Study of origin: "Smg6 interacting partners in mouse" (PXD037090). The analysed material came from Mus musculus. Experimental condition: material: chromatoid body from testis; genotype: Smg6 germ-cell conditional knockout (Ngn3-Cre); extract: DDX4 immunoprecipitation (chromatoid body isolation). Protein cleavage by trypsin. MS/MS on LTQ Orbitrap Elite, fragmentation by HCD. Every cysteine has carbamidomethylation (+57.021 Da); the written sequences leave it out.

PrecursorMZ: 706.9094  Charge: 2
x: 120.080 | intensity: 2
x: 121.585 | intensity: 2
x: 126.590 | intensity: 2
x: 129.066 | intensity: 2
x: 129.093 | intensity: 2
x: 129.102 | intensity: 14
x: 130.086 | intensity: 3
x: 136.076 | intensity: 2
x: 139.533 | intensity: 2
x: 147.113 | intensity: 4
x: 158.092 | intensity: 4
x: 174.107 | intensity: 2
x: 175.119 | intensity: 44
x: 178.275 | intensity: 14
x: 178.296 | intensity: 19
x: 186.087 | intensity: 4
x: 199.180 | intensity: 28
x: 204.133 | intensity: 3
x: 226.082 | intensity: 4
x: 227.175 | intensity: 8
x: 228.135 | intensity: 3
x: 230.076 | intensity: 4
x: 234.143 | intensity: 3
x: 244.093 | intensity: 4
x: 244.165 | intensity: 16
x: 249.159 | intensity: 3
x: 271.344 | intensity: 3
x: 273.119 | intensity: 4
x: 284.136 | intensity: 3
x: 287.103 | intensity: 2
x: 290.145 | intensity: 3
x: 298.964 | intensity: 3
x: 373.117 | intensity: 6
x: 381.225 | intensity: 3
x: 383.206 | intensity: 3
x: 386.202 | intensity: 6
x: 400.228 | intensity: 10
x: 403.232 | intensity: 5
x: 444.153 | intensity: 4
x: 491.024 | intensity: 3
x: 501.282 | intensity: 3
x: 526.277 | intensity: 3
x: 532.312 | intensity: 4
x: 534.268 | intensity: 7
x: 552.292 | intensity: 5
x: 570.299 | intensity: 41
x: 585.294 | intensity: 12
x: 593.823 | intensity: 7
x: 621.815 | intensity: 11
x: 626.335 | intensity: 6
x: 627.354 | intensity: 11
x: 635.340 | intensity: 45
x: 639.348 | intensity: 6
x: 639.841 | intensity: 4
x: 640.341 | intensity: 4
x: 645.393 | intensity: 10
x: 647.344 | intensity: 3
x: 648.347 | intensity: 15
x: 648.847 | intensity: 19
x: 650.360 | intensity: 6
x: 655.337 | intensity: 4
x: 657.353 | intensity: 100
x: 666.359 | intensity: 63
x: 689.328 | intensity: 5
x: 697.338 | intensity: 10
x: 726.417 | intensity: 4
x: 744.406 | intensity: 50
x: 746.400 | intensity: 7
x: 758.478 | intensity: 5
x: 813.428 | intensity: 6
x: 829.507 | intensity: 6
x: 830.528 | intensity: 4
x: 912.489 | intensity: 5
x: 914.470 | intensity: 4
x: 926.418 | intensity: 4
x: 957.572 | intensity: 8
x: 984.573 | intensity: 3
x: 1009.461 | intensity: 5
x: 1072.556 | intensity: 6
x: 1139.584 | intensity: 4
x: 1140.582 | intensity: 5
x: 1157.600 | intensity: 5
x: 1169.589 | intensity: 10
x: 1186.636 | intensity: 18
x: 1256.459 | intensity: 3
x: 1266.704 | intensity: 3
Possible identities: {"IINDGAAILKQEK": "90%"}
Chemical formula: C62H109N17O20
Error: +0.5 ppm
Cleavages seen: 8 of 12
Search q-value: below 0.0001
Protein: Serine/threonine-protein phosphatase 2B catalytic subunit gamma isoform (Ppp3cc, P48455)
Position in protein: 60-72
Species: Mus musculus
Measured neutral mass: 1411.804 Da
Residues the ladder does not order: N3-D4, G5-A6, K10-E12
Fragment ions:
147.113: y1
532.312: y4
645.393: y5
758.478: y6
829.507: y7
957.572: y9
1186.636: y11
593.823: y11^2+
650.360: y12^2+
227.175: b2
655.337: b7
1266.704: b12
129.102: y1-H2O
130.086: y1-NH3
386.202: y3-H2O
199.180: a2